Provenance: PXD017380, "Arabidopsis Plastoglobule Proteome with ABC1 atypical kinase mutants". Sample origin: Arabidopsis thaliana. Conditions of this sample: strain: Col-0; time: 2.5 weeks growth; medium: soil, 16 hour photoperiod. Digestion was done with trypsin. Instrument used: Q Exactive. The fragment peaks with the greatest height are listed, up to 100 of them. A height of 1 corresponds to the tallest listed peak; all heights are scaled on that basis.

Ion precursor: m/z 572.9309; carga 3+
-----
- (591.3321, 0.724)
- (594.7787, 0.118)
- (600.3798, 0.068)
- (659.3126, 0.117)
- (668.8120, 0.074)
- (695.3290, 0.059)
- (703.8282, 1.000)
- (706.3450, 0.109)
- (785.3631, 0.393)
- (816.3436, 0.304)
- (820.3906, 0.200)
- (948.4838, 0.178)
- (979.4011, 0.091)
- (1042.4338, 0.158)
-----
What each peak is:
706.35 y_6
820.39 y_7
948.48 y_8
703.83 y_12²⁺
785.36 y_13²⁺
594.78 y_10-H2O²⁺
659.31 y_11-H2O²⁺
Interpretation: FYAEEEKNDPEFAK
Reliability: high
Error: +1.7 ppm
Matched intensity: 59%
Neutral mass: 1715.771 Da